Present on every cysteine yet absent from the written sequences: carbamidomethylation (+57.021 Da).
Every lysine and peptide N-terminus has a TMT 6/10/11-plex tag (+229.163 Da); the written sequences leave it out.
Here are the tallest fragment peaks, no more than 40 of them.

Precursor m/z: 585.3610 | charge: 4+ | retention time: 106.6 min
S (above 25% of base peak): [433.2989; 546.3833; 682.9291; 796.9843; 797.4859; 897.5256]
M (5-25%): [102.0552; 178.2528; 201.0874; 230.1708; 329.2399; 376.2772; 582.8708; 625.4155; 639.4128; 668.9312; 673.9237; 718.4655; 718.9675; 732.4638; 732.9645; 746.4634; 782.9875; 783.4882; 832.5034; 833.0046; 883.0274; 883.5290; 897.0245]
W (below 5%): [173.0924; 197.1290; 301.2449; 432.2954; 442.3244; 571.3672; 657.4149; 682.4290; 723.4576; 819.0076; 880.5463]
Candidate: VIEAVRPLGISVEAELGK
Reliability: almost certain
Not ruled out: -
Elemental formula: C100[13C]8H186N24[15N]2O30
Theoretical neutral mass: 2337.4037 Da
Precursor error: +4.8 ppm
Backbone bonds with an ion: 12 of 17
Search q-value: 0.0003
Protein match: Fructose-1,6-bisphosphate aldolase, class II (Dhaf_4839, B8FZ82)
Observed mass: 2337.415 Da
Stretches of unproven order: A4-G9
Fragment matches:
imm E: 102.0552
int. EA-CO: 173.0924
int. EA: 201.0874
intact tag: 230.1708
a1: 301.2449
b1: 329.2399
y1: 376.2772
y2: 433.2989
b2: 442.3244
y3: 546.3833
b3: 571.3672
b9^2+: 582.8708
b10^2+: 639.4128
y4-H2O: 657.4149
b11-H2O^2+: 673.9237
b11^2+: 682.9291
b5-H2O: 723.4576
b12^2+: 732.4638
b12^2+ isotope: 732.9645
y5: 746.4634
b13^2+: 796.9843
b13^2+ isotope: 797.4859
b14^2+: 832.5034
b14^2+ isotope: 833.0046
b6-NH3: 880.5463
b15^2+: 897.0245
b15^2+ isotope: 897.5256

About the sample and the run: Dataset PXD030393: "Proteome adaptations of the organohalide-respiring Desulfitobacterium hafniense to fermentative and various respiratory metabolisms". organism=Desulfitobacterium hafniense DCB-2. Sample details: strain: DCB-2; material: cells; extract: OFF-Gel peptide fraction; fraction: 03. Digested with trypsin. Spectra from Orbitrap Fusion Lumos, fragmentation method HCD.